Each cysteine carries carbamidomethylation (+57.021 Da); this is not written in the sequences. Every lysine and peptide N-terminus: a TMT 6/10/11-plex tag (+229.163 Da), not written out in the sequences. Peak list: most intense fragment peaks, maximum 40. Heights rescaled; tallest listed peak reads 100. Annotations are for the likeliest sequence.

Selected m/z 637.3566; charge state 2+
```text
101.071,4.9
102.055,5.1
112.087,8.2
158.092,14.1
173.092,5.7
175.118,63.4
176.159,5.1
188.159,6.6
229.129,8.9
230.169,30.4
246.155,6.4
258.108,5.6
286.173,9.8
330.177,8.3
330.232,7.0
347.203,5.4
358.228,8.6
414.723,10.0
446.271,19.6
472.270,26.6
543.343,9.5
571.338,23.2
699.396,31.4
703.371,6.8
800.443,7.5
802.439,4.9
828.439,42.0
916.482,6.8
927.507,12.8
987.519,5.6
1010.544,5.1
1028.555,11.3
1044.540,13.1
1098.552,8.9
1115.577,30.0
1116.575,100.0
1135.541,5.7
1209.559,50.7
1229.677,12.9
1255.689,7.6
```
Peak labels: 175.118 y1, 246.155 y2, 347.203 y3, 446.271 y4, 703.371 y6, 802.439 y7, 916.482 y8, 987.519 y9, 358.228 b2, 472.270 b3, 571.338 b4, 699.396 b5, 828.439 b6, 927.507 b7, 1028.555 b8, 158.092 y1-NH3, 229.129 y2-NH3, 330.177 y3-NH3, 1010.544 b8-H2O, 330.232 a2, 543.343 a4, 800.443 a6, 173.092 internal TA, 258.108 internal QE, 101.071 imm(Q), 102.055 imm(E), 112.087 imm(R-NH3), 230.169 cleaved tag
Candidates:
#1 GANVQEVTAR (99%)
Modified residues: only the fixed ones
Formula: C50[13C]4H93N16[15N]O18
Monoisotopic mass: 1272.6989 Da
Precursor error: -0.2 ppm
Explained intensity: 60%
Bonds covered: 9 of 9
Source protein: K Homology domain-containing protein (NEMVEDRAFT_v1g211503, A7SFJ6)
Protein's organism: Nematostella vectensis
Residues whose order the peaks leave open: none

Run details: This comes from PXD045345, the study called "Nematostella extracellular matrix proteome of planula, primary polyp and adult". Sample: Nematostella vectensis. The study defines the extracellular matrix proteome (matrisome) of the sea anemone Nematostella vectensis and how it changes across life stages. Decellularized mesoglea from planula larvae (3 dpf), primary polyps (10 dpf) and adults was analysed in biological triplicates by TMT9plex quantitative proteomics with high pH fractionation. Sample details: material: decellularized mesoglea (extracellular matrix). Proteolytic enzyme: trypsin. Tandem mass spectra were obtained on Q Exactive.